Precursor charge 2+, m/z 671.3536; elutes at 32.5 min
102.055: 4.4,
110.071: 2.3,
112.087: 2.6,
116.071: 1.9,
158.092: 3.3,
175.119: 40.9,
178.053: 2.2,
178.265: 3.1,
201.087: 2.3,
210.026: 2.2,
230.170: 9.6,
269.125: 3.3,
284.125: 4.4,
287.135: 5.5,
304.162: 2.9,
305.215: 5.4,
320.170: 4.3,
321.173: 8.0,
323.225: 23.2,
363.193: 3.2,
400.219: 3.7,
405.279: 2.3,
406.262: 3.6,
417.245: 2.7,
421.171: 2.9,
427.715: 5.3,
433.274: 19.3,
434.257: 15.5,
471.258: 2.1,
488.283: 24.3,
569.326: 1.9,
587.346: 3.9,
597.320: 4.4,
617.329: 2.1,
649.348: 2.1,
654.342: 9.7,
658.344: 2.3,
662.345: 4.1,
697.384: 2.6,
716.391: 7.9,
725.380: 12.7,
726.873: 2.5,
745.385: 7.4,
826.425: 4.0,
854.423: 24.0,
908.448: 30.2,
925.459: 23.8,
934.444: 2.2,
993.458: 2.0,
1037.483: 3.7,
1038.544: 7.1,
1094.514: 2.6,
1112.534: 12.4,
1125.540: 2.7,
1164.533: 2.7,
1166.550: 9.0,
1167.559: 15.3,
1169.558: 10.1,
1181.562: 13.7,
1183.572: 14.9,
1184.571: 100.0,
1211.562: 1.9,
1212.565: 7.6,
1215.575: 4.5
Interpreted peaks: 175.119 (y1), 304.162 (y2), 417.245 (y3), 488.283 (y4), 617.329 (y5), 745.385 (y7), 908.448 (y8), 434.257 (b1), 597.320 (b2), 654.342 (b3), 725.380 (b4), 854.423 (b5), 925.459 (b6), 1038.544 (b7), 158.092 (y1-NH3), 287.135 (y2-NH3), 400.219 (y3-NH3), 471.258 (y4-NH3), 406.262 (a1), 569.326 (a2), 697.384 (a4), 826.425 (a5), 662.345 (prec-H2O^2), 201.087 (AE internal), 421.171 (YGAE internal), 102.055 (E immonium), 112.087 (R-NH3 immonium), 305.215 (whole tag)
Best hit: [TMTpro]-EYGAEALER
Chance of being right: 0.99
Elemental formula: C52[13C]7H93N13[15N]2O20 | Matched intensity: 45% | Bonds covered: 8 of 8 | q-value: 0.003 | Order not shown by the fragments: none

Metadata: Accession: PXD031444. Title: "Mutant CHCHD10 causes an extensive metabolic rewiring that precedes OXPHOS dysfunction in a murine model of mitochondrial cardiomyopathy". Source organism: Mus musculus. Digested with trypsin. Peptides were fragmented with HCD and the spectra were recorded on Orbitrap Fusion Lumos.